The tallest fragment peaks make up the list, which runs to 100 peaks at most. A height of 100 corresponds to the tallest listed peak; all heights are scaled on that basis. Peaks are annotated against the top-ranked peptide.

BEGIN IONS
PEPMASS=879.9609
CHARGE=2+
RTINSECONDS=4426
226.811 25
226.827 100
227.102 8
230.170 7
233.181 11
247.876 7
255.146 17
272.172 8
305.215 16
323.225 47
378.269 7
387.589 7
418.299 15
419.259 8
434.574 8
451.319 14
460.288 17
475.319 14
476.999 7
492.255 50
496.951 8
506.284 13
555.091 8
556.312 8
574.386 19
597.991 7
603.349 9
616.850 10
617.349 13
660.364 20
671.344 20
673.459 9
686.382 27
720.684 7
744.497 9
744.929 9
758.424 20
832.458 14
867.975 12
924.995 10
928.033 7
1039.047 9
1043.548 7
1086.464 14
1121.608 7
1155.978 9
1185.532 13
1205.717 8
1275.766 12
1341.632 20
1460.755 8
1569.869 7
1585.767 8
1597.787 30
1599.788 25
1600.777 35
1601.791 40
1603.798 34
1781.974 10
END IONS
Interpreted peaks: 272.172 -> y2 +PR, 492.255 -> y4 +GY, 1086.464 -> y10, 1185.532 -> y11 +V, 1341.632 -> y13 +GV, 418.299 -> b1 +(+304.21)-L, 475.319 -> b2 +G, 574.386 -> b3 +V, 673.459 -> b4 +V, 744.497 -> b5 +A, 255.146 -> y2-NH3, 305.215 -> tag ion
Possible identities:
* (+304.21)-LGVVAMGYGDGYPR 99%
Molecular formula: C73[13C]7H124N18[15N]2O22S
Monoisotopic mass: 1757.9095 Da
Precursor error: -1.3 ppm
Explained intensity: 22%
Cleavages seen: 7 of 13
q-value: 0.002
Precursor neutral mass: 1757.907 Da

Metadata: Enzymatic digestion was performed using trypsin. Instrument used: Orbitrap Fusion Lumos.